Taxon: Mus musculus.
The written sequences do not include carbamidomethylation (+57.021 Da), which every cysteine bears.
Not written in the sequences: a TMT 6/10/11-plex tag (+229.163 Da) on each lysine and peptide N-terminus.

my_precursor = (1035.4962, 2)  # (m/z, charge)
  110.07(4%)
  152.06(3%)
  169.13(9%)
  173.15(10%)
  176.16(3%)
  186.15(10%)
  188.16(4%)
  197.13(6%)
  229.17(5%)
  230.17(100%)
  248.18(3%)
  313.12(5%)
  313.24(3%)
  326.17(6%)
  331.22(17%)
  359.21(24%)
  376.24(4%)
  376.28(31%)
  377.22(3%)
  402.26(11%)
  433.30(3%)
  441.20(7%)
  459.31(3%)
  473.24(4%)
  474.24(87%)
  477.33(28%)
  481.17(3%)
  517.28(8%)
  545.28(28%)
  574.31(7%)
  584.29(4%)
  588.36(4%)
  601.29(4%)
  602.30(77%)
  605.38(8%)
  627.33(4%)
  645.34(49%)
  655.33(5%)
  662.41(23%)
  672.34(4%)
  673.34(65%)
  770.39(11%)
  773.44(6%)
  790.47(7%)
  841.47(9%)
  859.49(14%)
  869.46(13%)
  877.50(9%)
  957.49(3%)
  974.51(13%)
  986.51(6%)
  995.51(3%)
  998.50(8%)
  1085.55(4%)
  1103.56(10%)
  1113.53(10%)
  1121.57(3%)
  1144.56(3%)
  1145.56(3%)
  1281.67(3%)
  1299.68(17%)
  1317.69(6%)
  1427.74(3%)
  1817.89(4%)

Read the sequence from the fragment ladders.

Precursor m/z = 1035.4962, charge = 2+, neutral mass = 2068.978 Da.

y ions: C-terminus first, starting mass water plus a proton (19.018):
y1 376.28: +357.26 = K(+229.16)
y2 477.33: +101.05 = T
y3 605.38: +128.05 = Q
y4 662.41: +57.03 = G
y5 790.47: +128.06 = Q
Mass difference, last y ion to MH+: 1279.52 = residues not identified by this step

b ladder as read from the N-terminus, with a proton (1.007) as the base:
b1 359.21: +358.20 = E with the terminal +229.16
b2 474.24: +115.03 = D
b3 545.28: +71.04 = A
b4 602.30: +57.02 = G
b5 673.34: +71.04 = A
b6 770.39: +97.05 = P
b7 869.46: +99.07 = V
b8 998.50: +129.04 = E
b9 1113.53: +115.03 = D

Joining the ladders at b 1113.53 and y 790.47: 166.99 = S(+79.97)

So the match is EDAGAPVEDS[+79.9663]QGQTK, and its mass works out to 2068.972 Da.

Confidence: 99%
Labelled peaks:
| m/z | ion |
|---|---|
| 169.13 | PV-CO internal |
| 197.13 | PV internal |
| 230.17 | tag ion |
| 326.17 | PVE internal |
| 331.22 | a1 |
| 359.21 | b1 |
| 376.28 | y1 |
| 441.20 | PVED internal |
| 459.31 | y2-H2O |
| 474.24 | b2 |
| 477.33 | y2 |
| 517.28 | a3 |
| 545.28 | b3 |
| 574.31 | a4 |
| 584.29 | b4-H2O |
| 588.36 | y3-NH3 |
| 602.30 | b4 |
| 605.38 | y3 |
| 645.34 | a5 |
| 655.33 | b5-H2O |
| 662.41 | y4 |
| 673.34 | b5 |
| 770.39 | b6 |
| 773.44 | y5-NH3 |
| 790.47 | y5 |
| 841.47 | a7 |
| 859.49 | y6-H3PO4 |
| 869.46 | b7 |
| 974.51 | y7-H3PO4 |
| 986.51 | precursor-H3PO4²⁺ |
| 998.50 | b8 |
| 1085.55 | a9 |
| 1103.56 | y8-H3PO4 |
| 1113.53 | b9 |
| 1299.68 | y10-H3PO4 |
| 1427.74 | y12-H3PO4 |